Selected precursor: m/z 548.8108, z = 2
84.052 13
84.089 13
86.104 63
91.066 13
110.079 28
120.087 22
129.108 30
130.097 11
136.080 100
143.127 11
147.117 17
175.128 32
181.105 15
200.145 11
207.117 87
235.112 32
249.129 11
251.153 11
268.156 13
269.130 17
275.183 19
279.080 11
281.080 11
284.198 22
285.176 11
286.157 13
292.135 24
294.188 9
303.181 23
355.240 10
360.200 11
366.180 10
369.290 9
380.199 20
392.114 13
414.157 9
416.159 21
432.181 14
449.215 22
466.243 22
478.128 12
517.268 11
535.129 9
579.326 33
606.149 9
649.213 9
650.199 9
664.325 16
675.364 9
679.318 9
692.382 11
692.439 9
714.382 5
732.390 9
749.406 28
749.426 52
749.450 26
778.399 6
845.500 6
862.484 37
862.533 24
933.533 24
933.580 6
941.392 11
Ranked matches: {"YALGLLYQR": "99%"}
Elemental formula: C52H81N13O13
Precursor mass error: -0.6 ppm
Order not shown by the fragments: Q8-R9
Fragment annotation:
| m/z | ion |
|---|---|
| 303.181 | y2 +QR |
| 466.243 | y3 +Y |
| 579.326 | y4 +L |
| 692.382 | y5 +L |
| 749.426 | y6 +G |
| 862.533 | y7 +L |
| 933.533 | y8 +A |
| 235.112 | b2 +YA |
| 286.157 | y2-NH3 |
| 449.215 | y3-NH3 |
| 675.364 | y5-NH3 |
| 732.390 | y6-NH3 |
| 845.500 | y7-NH3 |
| 136.080 | a1 |
| 207.117 | a2 |
| 284.198 | internal-LGL |
| 355.240 | internal-ALGL |

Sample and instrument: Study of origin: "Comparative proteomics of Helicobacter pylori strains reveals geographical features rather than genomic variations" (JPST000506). Sample details: organism: Helicobacter pylori. Digestion of the proteins employed trypsin.